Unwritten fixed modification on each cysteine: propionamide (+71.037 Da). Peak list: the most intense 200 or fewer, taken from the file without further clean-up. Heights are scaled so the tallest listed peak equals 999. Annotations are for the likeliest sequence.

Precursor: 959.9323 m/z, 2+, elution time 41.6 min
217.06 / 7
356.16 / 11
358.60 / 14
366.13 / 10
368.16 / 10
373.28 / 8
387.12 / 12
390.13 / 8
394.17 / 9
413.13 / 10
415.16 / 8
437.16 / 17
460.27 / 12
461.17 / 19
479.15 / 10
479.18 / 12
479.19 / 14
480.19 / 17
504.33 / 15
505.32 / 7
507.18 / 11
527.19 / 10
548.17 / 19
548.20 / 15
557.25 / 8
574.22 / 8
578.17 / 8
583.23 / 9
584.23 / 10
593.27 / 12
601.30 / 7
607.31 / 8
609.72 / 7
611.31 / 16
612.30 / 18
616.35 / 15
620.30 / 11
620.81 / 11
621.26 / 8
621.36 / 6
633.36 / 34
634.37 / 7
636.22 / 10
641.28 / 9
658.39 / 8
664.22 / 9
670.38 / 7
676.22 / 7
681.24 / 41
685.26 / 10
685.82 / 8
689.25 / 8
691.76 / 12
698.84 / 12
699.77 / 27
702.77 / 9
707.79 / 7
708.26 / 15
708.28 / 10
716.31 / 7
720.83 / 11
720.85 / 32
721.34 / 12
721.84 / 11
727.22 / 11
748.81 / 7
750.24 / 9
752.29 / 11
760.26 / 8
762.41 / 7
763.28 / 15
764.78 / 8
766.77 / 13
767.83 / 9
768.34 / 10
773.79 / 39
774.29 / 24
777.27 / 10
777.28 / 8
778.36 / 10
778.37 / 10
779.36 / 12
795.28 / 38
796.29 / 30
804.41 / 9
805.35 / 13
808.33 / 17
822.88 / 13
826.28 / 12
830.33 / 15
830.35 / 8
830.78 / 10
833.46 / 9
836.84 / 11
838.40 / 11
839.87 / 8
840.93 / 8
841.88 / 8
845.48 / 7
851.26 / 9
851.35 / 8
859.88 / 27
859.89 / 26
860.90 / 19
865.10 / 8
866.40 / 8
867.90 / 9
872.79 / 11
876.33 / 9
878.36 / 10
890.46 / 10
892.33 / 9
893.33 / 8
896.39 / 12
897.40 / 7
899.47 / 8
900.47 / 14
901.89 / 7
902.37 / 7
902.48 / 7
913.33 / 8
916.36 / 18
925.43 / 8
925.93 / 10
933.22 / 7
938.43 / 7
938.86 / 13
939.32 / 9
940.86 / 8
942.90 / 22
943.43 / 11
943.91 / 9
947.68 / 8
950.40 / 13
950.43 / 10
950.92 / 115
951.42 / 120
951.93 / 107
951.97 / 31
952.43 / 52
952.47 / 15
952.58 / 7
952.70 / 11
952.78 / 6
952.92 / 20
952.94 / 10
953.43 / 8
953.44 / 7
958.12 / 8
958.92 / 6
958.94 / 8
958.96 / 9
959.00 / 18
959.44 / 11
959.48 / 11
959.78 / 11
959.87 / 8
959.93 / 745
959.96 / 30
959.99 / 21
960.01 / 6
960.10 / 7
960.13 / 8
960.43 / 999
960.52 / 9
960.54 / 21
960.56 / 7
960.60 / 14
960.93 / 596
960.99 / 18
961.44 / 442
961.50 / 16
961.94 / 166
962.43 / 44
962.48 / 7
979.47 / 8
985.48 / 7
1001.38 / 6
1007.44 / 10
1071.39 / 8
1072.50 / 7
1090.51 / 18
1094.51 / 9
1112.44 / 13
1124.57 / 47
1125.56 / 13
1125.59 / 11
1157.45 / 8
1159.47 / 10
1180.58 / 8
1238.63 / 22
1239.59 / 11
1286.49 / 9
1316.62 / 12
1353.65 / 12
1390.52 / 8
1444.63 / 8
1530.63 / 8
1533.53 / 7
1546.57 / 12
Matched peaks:
373.28,y3 +LLK
504.33,y4 +M
633.36,y5 +E
762.41,y6 +E
899.47,y7 +H
1124.57,y9 +PQ
1238.63,y10 +N
1353.65,y11 +D
720.85,y12 2+ +S
778.36,y13 2+ +D
859.89,y14 2+ +Y
479.18,b4
681.24,b6 +SD
795.28,b7 +N
892.33,b8 +P
1157.45,b10 +QH
1286.49,b11 +E
708.28,b12 2+ +E
1546.57,b13 +M
773.79,b13 2+
830.33,b14 2+ +L
616.35,y5-NH3
611.31,y10-NH3 2+
461.17,b4-H2O
548.20,b5-H2O
777.27,b7-H2O
764.78,b13-H2O 2+
878.36,b15-NH3 2+
950.92,parent-H2O 2+
959.93,parent 2+
366.13,YDS internal
390.13,EEM internal
437.16,AYDS internal
527.19,HEEM internal
621.26,PQHEE internal
721.34,y12 2+ M+1
721.84,y12 2+ M+2
774.29,b13 2+ M+1
893.33,b8 M+1
951.42,parent-H2O 2+ M+1
951.93,parent-H2O 2+ M+2
952.43,parent-H2O 2+ M+3
1125.56,y9 M+1
Top hit: EAYDSDNPQHEEMLLK (99%)
Formula: C81H123N21O31S | Precursor error: +4.5 ppm | Bond coverage: 13 of 15 | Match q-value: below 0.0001 | Source protein: ELMO domain-containing protein 1 (ELMOD1, Q8N336)

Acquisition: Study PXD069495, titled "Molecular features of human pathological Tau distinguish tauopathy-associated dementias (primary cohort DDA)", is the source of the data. This sample is of Homo sapiens origin. Sample details: material: cerebral cortex; clinical group: chronic traumatic encephalopathy; extract: sarkosyl-insoluble fraction. For digestion, trypsin was used. Instrument | timsTOF Pro.